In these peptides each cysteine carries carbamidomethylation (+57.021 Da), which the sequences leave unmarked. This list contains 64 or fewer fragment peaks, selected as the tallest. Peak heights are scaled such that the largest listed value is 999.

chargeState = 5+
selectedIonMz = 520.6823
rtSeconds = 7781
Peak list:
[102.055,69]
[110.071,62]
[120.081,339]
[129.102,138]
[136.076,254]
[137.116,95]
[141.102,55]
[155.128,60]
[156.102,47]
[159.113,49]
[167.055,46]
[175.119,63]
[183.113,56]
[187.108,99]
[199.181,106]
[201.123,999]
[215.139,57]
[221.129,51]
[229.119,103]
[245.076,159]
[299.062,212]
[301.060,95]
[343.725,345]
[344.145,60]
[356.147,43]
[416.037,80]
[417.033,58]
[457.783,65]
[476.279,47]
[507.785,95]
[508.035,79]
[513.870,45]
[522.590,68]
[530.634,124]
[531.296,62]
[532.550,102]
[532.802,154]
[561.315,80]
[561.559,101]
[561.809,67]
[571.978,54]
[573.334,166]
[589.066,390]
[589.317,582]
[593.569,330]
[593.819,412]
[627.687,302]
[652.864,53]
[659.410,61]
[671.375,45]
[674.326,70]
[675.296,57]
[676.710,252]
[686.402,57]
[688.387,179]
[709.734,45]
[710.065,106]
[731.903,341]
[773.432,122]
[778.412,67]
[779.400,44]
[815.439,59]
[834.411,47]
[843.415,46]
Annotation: E immonium = 102.06 | F immonium = 120.08 | Y immonium = 136.08 | y1+ = 175.12 | a2+ = 201.12 | b2+ = 229.12 | y5++ = 343.73 | int. EDV = 344.15 | y7++ = 457.78 | y12+++ = 476.28 | y13+++ = 530.63 | y14+++ = 573.33 | y15+++ = 627.69 | y16+++ = 676.71 | y17+++ = 709.73 | y17+++ iso1 = 710.07 | b14-H2O++ = 834.41 | b14++ = 843.42
Peptide: DIEDVFYKYGAIRDIDLKNRR
How sure: 0.99
PTMs: none
Formula: C116H183N33O35
Calculated monoisotopic mass: 2598.3554 Da
Error: +7.6 ppm
Matched intensity: 39%
Bonds covered: 10 of 20
Source protein: Serine/arginine-rich splicing factor 1 (SRSF1, Q07955)
Organism: Homo sapiens
Order not shown by the fragments: D1-I2, E3-D4, G10-D14, I15-D16, L17-R20

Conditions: Biological source: Homo sapiens. Digestion was done with trypsin. Method used for fragmentation: HCD.